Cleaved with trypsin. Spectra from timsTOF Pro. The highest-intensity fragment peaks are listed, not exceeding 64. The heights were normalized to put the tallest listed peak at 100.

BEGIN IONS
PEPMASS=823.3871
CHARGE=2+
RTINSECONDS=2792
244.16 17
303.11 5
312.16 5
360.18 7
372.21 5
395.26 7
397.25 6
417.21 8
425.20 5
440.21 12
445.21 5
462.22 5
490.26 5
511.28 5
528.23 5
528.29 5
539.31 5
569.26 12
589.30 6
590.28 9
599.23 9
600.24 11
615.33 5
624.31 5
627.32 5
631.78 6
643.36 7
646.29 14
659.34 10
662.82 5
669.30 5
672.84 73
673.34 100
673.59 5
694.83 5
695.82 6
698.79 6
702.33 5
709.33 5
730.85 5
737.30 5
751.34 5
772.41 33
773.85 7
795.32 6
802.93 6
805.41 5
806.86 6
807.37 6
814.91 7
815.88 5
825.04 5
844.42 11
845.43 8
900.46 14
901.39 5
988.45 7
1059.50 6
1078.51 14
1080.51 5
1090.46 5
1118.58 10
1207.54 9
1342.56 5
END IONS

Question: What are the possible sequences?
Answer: WDPEAFQLAESQPK - 0.99

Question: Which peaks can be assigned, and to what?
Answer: 244.16 y2 | 372.21 y3 | 659.34 y6 | 772.41 y7 | 900.46 y8 | 1118.58 y10 | 624.31 y11++ | 672.84 y12++ | 599.23 b5 | 673.34 y12++ isotope